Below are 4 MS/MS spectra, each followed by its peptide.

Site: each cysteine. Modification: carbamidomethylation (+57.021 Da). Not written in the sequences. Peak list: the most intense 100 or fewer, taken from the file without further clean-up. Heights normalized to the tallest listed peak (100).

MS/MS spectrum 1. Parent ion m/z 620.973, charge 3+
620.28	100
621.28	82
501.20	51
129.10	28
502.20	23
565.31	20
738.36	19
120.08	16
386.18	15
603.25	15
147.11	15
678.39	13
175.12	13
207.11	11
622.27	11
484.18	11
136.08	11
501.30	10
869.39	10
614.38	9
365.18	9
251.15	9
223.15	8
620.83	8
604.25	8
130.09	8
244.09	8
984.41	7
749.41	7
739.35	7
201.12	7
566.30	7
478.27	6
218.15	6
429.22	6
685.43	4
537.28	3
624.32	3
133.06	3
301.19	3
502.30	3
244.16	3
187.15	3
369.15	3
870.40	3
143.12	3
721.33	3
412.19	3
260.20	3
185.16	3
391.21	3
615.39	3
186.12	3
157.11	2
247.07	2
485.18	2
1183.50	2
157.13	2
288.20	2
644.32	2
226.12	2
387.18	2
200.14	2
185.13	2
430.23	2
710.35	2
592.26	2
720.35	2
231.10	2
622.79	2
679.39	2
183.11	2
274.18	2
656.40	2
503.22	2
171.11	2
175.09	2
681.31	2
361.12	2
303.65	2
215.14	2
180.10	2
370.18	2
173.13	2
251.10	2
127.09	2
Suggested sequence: HIGTQSGGMDQAISIM[Oxidation]AK
Confidence: 99%
Formula: C76H129N23O27S2 | Share of listed intensity explained: 32%
Marked peaks: 129.10: y1-H2O; 130.09: y1-NH3; 147.11: y1; 200.14: y2-H2O; 201.12: y2-NH3; 218.15: y2; 223.15: a2; 251.15: b2; 301.19: y3-CH4SO; 303.65: b6-H2O^2; 361.12: internal GGMD; 365.18: y3; 391.21: b4-H2O; 430.23: y8-H2O^2; 478.27: y4; 501.30: y5-CH4SO; 537.28: b5; 565.31: y5; 592.26: b12^2; 614.38: y6-CH4SO; 615.39: y6-CH4SO isotope; 624.32: b6; 678.39: y6; 679.39: y6 isotope; 710.35: a8; 720.35: b8-H2O; 721.33: b8-NH3; 738.36: b8; 749.41: y7; 869.39: b9; 870.40: b9 isotope; 984.41: b10; 1183.50: b12

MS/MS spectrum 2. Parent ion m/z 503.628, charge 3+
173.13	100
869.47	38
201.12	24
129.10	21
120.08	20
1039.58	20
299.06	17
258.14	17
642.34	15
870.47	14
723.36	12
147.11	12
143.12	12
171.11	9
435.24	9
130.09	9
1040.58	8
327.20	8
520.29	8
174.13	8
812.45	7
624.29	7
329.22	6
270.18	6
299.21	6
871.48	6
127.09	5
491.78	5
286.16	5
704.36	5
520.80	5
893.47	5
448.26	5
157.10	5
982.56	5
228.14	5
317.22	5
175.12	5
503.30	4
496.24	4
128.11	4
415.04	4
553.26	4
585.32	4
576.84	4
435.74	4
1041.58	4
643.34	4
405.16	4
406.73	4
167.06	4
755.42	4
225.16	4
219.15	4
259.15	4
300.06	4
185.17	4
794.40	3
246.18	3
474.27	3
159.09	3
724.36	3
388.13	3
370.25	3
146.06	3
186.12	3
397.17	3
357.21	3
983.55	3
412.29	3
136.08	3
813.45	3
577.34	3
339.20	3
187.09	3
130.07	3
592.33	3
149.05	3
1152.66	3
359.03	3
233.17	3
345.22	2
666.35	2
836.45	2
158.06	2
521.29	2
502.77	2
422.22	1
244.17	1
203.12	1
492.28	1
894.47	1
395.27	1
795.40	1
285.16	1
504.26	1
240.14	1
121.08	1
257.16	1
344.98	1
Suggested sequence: SLGVIGLGGLGHMAVK
Confidence: 99%
Formula: C67H117N19O18S | Share of listed intensity explained: 69%
Marked peaks: 129.10: y1-H2O; 130.09: y1-NH3; 143.12: internal LG-CO; 147.11: y1; 157.10: internal GV; 171.11: internal LG; 173.13: a2; 174.13: a2 isotope; 201.12: b2; 228.14: internal GLG; 240.14: b3-H2O; 246.18: y2; 258.14: b3; 259.15: b3 isotope; 270.18: internal LGV; 285.16: internal GLGG; 299.21: y3-H2O; 317.22: y3; 327.20: internal GVIG; 329.22: a4; 339.20: b4-H2O; 357.21: b4; 397.17: internal GHMA; 406.73: y8^2; 435.24: y9^2; 435.74: y9^2 isotope; 448.26: y4; 491.78: y10^2; 492.28: y10^2 isotope; 520.29: y11^2; 520.80: y11^2 isotope; 576.84: y12^2; 577.34: y12^2 isotope; 585.32: y5; 642.34: y6; 643.34: y6 isotope; 755.42: y7; 812.45: y8; 869.47: y9; 870.47: y9 isotope; 871.48: y9 2nd isotope; 982.56: y10; 983.55: y10 isotope; 1039.58: y11; 1040.58: y11 isotope; 1041.58: y11 2nd isotope; 1152.66: y12

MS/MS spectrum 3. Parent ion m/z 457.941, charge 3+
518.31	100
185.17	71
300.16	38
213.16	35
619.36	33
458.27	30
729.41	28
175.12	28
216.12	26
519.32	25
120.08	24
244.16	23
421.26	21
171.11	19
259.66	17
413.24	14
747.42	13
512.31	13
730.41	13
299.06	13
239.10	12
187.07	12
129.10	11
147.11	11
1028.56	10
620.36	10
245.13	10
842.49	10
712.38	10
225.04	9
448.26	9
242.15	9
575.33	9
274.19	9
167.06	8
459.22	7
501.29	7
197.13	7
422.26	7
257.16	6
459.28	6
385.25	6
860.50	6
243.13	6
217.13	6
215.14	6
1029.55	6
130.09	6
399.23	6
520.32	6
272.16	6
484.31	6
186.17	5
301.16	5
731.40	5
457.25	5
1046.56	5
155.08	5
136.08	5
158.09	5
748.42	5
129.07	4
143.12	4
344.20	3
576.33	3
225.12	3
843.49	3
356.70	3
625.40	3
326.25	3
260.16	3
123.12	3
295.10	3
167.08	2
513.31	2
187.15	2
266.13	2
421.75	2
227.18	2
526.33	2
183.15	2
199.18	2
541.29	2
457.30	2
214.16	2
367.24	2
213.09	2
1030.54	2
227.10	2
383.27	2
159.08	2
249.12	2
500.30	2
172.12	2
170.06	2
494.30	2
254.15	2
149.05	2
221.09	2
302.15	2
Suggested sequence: LVLGELQTPFVR
Confidence: 99%
Formula: C64H106N16O17 | Share of listed intensity explained: 70%
Marked peaks: 120.08: Imm-F; 143.12: internal LG-CO; 158.09: y1-NH3; 159.08: internal GE-CO; 171.11: internal LG; 172.12: internal LG isotope; 175.12: y1; 185.17: a2; 186.17: a2 isotope; 187.07: internal GE; 213.16: b2; 215.14: internal EL-CO; 217.13: internal PF-CO; 225.12: internal EL-H2O; 242.15: internal LQ; 243.13: internal EL; 245.13: internal PF; 257.16: y2-NH3; 259.66: y4^2; 260.16: y4^2 isotope; 274.19: y2; 300.16: internal LGE; 301.16: internal LGE isotope; 326.25: b3; 344.20: internal PFV; 383.27: b4; 399.23: internal VLGE; 413.24: internal LGEL; 421.26: y3; 421.75: y7-H2O^2; 422.26: y3 isotope; 484.31: a5; 494.30: b5-H2O; 501.29: y4-NH3; 512.31: b5; 513.31: b5 isotope; 518.31: y4; 519.32: y4 isotope; 520.32: y4 2nd isotope; 619.36: y5; 620.36: y5 isotope; 625.40: b6; 729.41: y6-H2O; 730.41: y6-H2O isotope; 747.42: y6; 748.42: y6 isotope; 842.49: y7-H2O; 843.49: y7-H2O isotope; 860.50: y7; 1028.56: y9-H2O; 1046.56: y9

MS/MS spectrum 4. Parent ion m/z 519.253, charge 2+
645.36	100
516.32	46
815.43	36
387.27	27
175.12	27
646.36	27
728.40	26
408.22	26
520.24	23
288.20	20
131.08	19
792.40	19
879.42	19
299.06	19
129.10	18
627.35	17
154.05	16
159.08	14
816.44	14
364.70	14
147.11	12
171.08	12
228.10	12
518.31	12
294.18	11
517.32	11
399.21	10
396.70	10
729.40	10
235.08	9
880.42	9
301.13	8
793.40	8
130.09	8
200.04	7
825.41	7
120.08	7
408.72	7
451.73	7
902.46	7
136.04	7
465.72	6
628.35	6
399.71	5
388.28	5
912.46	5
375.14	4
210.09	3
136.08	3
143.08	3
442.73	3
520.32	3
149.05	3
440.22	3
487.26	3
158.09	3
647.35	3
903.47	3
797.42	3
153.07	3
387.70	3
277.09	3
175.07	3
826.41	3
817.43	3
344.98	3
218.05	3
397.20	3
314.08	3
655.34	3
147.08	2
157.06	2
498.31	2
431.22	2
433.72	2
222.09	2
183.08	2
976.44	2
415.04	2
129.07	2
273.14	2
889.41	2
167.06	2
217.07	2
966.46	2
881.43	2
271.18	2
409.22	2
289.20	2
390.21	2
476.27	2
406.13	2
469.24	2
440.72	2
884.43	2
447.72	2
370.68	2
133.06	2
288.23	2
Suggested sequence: ASSM[Oxidation]EEVLR
Confidence: 99%
Formula: C41H72N12O17S | Share of listed intensity explained: 68%
Marked peaks: 131.08: a2; 147.08: internal SS-CO; 157.06: internal SS-H2O; 158.09: y1-NH3; 159.08: b2; 175.07: internal SS; 175.12: y1; 217.07: internal SM[Oxidation]-H2O; 228.10: b3-H2O; 235.08: internal SM[Oxidation]; 271.18: y2-NH3; 277.09: internal M[Oxidation]E; 288.20: y2; 289.20: y2 isotope; 364.70: y6-CH4SO^2; 375.14: b4-H2O; 387.27: y3; 387.70: y6-H2O^2; 388.28: y3 isotope; 396.70: y6^2; 397.20: y6^2 isotope; 406.13: internal M[Oxidation]EE; 408.22: y7-CH4SO^2; 408.72: y7-CH4SO^2 isotope; 409.22: y7-CH4SO^2 2nd isotope; 440.22: y7^2; 440.72: y7^2 isotope; 487.26: parent-CH4SO^2; 498.31: y4-H2O; 516.32: y4; 517.32: y4 isotope; 627.35: y5-H2O; 628.35: y5-H2O isotope; 645.36: y5; 646.36: y5 isotope; 728.40: y6-CH4SO; 729.40: y6-CH4SO isotope; 792.40: y6; 793.40: y6 isotope; 815.43: y7-CH4SO; 816.44: y7-CH4SO isotope; 879.42: y7; 880.42: y7 isotope; 881.43: y7 2nd isotope; 902.46: y8-CH4SO; 903.47: y8-CH4SO isotope; 966.46: y8

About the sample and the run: The sample under study is from Arabidopsis thaliana. The proteins underwent trypsin digestion. Data acquired on Q Exactive.